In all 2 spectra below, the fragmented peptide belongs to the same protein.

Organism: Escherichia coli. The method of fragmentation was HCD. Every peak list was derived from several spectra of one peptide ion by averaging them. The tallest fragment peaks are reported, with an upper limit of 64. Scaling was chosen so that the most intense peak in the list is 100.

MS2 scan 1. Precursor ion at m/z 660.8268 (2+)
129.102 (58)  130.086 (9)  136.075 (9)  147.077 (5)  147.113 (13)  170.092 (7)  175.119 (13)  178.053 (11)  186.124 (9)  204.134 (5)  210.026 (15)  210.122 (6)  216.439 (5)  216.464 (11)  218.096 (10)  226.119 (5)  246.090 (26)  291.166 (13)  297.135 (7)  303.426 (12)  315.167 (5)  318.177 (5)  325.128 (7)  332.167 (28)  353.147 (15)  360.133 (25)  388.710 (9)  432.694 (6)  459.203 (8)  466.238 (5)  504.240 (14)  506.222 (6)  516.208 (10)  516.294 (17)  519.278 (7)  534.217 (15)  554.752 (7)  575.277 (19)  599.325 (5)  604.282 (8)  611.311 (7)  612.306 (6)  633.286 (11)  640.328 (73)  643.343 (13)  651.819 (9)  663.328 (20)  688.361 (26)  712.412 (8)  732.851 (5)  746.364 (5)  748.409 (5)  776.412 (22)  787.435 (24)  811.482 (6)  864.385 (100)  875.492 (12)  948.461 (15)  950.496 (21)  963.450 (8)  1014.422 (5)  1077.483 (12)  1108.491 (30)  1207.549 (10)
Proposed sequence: LVC[Carbamidomethyl]GDKEVESGK (prob. 99%)
Interpreted peaks:
y1-H2O: 129.102
y1-NH3: 130.086
y1: 147.113
y2-H2O: 186.124
y2: 204.134
y3: 291.166
y7++: 388.710
y5: 519.278
y10++: 554.752
y11++: 604.282
p-H2O++: 651.819
y7: 776.412
y9: 948.461
y10: 1108.491
y11: 1207.549

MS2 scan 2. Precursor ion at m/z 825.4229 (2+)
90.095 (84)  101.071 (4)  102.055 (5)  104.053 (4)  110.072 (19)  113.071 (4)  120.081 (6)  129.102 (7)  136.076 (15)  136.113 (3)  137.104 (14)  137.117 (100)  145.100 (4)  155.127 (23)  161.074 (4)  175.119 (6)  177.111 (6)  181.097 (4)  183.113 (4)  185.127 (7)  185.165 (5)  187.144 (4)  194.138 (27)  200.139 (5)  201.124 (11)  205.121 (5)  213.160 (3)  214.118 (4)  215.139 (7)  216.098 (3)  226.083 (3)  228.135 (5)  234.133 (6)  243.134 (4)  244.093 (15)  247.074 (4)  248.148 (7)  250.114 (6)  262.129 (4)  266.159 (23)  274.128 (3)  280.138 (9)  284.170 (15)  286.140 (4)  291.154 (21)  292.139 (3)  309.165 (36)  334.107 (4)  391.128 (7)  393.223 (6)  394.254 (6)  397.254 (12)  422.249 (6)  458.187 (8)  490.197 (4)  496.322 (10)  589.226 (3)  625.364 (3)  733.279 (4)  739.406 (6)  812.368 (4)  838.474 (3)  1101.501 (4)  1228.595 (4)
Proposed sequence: GK[Label:13C(6)15N(2)]DLGSMDVNEVIEK[Label:13C(6)15N(2)] (prob. 99%)
Interpreted peaks:
Imm-E: 102.055
Imm-M: 104.053
y1-H2O: 137.117
y1: 155.127
b2-NH3: 177.111
b2: 194.138
y2-H2O: 266.159
y2: 284.170
DLG internal: 286.140
b3-H2O: 291.154
b3-NH3: 292.139
b3: 309.165
SMD internal: 334.107
GSMD internal: 391.128
a4: 394.254
y3: 397.254
b4: 422.249
DVNE internal: 458.187
y4: 496.322
y5: 625.364
y6: 739.406
b8: 812.368
y7: 838.474
y11: 1228.595

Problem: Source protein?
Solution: Threonine--tRNA ligase (thrS, P0A8M3).

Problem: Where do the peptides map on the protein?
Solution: LVCGDKEVESGK (594-605), GKDLGSMDVNEVIEK (613-627).

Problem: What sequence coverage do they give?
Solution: The coverage comes to 27 of 642 residues, or 4%.